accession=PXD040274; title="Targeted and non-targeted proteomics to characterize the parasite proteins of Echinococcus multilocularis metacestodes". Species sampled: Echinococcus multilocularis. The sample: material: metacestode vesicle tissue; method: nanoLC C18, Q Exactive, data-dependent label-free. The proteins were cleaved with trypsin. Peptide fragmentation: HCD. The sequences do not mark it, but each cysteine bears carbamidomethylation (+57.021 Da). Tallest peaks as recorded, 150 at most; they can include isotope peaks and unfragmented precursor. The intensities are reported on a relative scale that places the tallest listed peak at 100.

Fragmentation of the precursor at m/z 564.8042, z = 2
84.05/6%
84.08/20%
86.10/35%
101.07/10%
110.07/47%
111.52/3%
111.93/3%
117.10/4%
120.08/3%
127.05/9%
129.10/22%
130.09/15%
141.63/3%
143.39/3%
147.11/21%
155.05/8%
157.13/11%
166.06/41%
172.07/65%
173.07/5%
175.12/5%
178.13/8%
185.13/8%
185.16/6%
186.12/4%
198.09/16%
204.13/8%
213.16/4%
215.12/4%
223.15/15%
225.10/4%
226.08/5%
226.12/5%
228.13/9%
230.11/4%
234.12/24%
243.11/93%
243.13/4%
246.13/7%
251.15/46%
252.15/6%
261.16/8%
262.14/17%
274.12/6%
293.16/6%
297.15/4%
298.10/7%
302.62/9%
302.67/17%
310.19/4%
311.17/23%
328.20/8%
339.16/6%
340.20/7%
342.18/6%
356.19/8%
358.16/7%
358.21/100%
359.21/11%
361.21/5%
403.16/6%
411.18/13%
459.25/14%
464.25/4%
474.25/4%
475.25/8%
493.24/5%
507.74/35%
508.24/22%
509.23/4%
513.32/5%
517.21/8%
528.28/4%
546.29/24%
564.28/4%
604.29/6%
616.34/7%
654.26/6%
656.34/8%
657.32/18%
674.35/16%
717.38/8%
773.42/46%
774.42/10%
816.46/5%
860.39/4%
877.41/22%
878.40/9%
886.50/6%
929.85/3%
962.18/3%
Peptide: GNAIVQSTPGGK (almost certain, 99%)
PTMs: none
Formula: C47H81N15O17
Theoretical neutral mass: 1127.5935 Da
Precursor mass error: +0.3 ppm
Bonds covered: 10 of 11
From protein: Activator of 90 kDa heat shock protein ATPase (EmuJ_000241900, A0A087W232)
Observed mass: 1127.594 Da
Assigned peaks:
147.11	y1
204.13	y2
261.16	y3
358.21	y4
459.25	y5
546.29	y6
674.35	y7
773.42	y8
886.50	y9
172.07	b2
243.11	b3
356.19	b4
129.10	y1-H2O
130.09	y1-NH3
186.12	y2-H2O
340.20	y4-H2O
528.28	y6-H2O
656.34	y7-H2O
657.32	y7-NH3
155.05	b2-NH3
225.10	b3-H2O
226.08	b3-NH3
339.16	b4-NH3
215.12	a3
328.20	a4
157.13	internal AI-CO
185.13	internal AI
185.16	internal IV-CO
213.16	internal IV
228.13	internal VQ
84.05	Q-NH3 immonium
84.08	K-NH3 immonium
86.10	L/I immonium
101.07	Q immonium
173.07	b2 iso1
359.21	y4 iso1
774.42	y8 iso1